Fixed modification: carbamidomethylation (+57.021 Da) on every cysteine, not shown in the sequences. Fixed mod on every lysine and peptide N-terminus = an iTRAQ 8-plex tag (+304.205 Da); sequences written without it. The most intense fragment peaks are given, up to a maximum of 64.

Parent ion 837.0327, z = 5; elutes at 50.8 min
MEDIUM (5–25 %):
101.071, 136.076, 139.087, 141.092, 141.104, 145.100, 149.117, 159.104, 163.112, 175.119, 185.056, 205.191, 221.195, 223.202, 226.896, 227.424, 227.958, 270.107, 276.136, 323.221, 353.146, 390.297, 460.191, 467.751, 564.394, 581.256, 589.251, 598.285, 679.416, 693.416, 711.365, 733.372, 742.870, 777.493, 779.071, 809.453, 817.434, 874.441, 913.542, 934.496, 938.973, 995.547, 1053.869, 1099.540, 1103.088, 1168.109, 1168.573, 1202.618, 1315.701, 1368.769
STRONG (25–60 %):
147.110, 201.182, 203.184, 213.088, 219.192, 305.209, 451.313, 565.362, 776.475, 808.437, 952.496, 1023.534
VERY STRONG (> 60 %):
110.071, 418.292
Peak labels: -
Ranking: not identified
Neutral mass: 4180.127 Da

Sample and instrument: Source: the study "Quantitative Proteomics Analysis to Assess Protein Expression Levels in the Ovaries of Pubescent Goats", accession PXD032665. Sample species: Capra hircus. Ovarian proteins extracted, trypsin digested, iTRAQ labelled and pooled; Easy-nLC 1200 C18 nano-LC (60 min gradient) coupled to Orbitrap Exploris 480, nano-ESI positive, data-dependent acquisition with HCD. Sample details: strain: Anhui white goat; material: ovary; itraq mix: prepubertal and pubertal ovaries. Digest: trypsin.